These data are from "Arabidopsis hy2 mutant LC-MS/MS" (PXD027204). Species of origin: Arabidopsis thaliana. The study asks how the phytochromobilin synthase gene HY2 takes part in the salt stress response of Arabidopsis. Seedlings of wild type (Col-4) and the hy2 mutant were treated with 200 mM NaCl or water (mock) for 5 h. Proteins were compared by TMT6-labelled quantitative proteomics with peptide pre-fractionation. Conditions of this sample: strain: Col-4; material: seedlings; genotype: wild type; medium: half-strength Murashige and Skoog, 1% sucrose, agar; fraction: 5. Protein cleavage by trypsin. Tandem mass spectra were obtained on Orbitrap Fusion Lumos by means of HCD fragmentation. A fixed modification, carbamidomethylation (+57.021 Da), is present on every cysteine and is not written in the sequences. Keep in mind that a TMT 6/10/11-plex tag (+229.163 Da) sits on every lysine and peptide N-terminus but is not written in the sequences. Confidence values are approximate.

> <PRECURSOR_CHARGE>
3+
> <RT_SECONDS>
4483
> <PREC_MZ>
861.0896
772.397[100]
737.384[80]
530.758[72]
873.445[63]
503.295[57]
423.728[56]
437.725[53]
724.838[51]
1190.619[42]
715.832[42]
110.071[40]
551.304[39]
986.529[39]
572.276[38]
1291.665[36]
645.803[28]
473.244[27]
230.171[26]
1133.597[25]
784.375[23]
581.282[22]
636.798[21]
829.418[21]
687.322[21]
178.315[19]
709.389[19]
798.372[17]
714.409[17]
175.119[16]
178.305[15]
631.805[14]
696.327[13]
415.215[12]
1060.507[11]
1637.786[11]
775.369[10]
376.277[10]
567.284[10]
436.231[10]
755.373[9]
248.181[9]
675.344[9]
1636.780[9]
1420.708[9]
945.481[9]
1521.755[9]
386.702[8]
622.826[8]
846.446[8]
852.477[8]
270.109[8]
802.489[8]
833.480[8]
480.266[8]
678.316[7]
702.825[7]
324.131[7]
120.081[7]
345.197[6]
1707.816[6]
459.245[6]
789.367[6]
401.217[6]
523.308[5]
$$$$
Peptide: YSAWHADTETGFITPGDTQVR
Match probability: 0.99
Lower-ranked matches: -
Monoisotopic mass: 2580.2448 Da; Precursor error: +0.9 ppm; Cleavages seen: 16 of 20; Observed mass: 2580.247 Da; Residues the ladder does not order: Y1-S2, G16-D17, T18-V20
Fragment assignments: 110.071 -> immonium H; 120.081 -> immonium F; 175.119 -> y1; 230.171 -> tag ion; 270.109 -> internal PGD; 324.131 -> internal HAD; 386.702 -> y7 2+; 437.725 -> b5 2+; 473.244 -> b6 2+; 480.266 -> b2; 503.295 -> y4; 523.308 -> a3; 530.758 -> b7 2+; 551.304 -> b3; 572.276 -> b8-H2O 2+; 581.282 -> b8 2+; 636.798 -> b9-H2O 2+; 645.803 -> b9 2+; 675.344 -> y6; 687.322 -> b10-H2O 2+; 696.327 -> b10 2+; 709.389 -> a4; 715.832 -> b11-H2O 2+; 724.838 -> b11 2+; 737.384 -> b4; 755.373 -> y7-NH3; 772.397 -> y7; 789.367 -> b12-H2O 2+; 798.372 -> b12 2+; 873.445 -> y8; 945.481 -> b6; 986.529 -> y9; 1060.507 -> b7; 1133.597 -> y10; 1190.619 -> y11; 1291.665 -> y12; 1420.708 -> y13; 1521.755 -> y14; 1636.780 -> y15; 1637.786 -> y15 isotope; 1707.816 -> y16